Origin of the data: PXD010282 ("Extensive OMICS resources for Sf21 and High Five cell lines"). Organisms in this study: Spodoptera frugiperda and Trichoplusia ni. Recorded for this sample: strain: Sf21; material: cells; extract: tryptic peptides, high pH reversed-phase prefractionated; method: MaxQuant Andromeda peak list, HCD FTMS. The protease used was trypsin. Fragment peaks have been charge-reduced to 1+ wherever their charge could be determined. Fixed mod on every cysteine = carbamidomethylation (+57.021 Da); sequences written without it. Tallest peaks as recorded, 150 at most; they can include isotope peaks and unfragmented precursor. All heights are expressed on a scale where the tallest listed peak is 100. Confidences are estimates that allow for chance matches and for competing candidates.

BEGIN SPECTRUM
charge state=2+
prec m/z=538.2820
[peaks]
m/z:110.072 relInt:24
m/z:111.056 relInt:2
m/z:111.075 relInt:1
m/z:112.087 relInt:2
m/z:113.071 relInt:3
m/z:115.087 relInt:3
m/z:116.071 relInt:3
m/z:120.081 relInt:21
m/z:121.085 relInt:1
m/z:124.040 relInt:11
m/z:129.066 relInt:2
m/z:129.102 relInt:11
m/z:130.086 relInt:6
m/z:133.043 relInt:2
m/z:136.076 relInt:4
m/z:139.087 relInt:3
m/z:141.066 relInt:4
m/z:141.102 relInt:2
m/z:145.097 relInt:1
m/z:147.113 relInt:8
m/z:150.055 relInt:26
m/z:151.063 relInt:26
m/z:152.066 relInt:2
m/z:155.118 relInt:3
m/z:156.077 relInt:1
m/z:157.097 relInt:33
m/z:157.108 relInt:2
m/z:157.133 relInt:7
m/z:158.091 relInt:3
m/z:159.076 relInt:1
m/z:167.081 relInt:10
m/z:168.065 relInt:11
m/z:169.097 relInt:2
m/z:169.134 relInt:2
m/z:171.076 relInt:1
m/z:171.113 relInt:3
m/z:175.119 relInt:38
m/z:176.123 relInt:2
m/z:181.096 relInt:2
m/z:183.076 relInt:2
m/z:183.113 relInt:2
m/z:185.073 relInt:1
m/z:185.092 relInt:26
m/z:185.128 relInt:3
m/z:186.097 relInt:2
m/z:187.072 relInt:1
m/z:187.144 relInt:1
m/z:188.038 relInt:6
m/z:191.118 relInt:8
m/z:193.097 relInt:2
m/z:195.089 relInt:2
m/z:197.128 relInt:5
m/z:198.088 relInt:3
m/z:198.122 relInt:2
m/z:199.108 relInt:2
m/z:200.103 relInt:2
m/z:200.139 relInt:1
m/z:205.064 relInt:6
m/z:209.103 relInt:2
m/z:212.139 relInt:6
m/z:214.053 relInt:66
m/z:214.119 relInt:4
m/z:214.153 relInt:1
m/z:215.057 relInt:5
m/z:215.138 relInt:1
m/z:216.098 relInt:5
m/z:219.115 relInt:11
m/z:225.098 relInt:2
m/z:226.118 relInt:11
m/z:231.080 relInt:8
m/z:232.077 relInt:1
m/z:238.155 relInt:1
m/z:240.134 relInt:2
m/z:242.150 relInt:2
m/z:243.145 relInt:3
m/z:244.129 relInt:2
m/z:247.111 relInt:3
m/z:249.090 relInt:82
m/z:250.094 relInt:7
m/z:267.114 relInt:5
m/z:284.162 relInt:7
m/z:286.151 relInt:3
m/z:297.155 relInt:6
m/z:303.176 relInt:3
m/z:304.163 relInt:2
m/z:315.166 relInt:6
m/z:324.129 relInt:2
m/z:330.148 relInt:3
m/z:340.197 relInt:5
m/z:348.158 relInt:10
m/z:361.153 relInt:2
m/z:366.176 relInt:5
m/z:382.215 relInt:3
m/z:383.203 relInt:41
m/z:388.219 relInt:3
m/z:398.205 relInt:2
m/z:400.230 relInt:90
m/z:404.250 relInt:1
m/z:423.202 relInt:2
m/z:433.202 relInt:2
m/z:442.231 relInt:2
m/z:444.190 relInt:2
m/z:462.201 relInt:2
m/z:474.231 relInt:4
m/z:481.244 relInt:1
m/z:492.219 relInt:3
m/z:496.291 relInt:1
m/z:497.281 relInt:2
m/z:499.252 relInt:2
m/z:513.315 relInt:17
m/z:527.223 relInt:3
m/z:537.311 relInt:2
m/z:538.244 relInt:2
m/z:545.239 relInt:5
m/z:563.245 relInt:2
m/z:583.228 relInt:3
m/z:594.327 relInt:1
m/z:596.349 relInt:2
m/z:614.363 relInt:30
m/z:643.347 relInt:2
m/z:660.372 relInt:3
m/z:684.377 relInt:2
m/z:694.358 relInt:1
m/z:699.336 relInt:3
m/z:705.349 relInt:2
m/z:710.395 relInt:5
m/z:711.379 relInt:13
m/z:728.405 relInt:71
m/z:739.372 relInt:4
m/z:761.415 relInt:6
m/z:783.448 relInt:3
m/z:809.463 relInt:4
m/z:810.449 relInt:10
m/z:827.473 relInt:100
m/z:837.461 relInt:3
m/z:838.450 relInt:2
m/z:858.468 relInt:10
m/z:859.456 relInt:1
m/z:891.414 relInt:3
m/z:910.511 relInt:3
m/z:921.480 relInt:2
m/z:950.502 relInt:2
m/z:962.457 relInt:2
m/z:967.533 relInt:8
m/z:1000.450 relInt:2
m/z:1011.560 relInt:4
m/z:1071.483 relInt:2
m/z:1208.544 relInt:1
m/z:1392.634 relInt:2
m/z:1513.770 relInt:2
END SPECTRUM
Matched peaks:
827.473 y7
400.230 y3
249.090 b2
728.405 y6
383.203 y3-NH3
175.119 y1
614.363 y5
185.092 b2-CH4SO
513.315 y4
711.379 y6-NH3
226.118 internal-PQ
219.115 internal-M(ox)V-CO
348.158 b3
810.449 y7-NH3
231.080 b2-H2O
250.094 b2 13C
284.162 b3-CH4SO
315.166 internal-VNT
297.155 internal-VNT-H2O
545.239 b5-H2O
197.128 internal-TI-H2O
216.098 internal-NT
710.395 y6-H2O
214.119 internal-VN
809.463 y7-H2O
247.111 internal-M(ox)V
286.151 y2-NH3
198.088 internal-NT-H2O
158.091 y1-NH3
303.176 y2
910.511 y8-CH4SO
330.148 b3-H2O
596.349 y5-H2O
462.201 b4
112.087 imm. R-NH3
176.123 y1 13C
444.190 b4-H2O
361.153 internal-M(ox)VN
198.122 internal-PQ-CO
499.252 b5-CH4SO
398.205 b4-CH4SO
186.097 b2-CH4SO 13C
157.108 y1-H2O
563.245 b5
496.291 y4-NH3
215.138 internal-TI
187.144 internal-TI-CO
ID: TM(ox)VNTIPQR
Assignment confidence: 0.99
Modifications: oxidation on M2
Theoretical neutral mass: 1074.5492 Da
Mass error: +0.2 ppm
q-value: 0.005
Precursor neutral mass: 1074.549 Da
Peptide ends: one end was not made by the enzyme
Order not shown by the fragments: T1-M2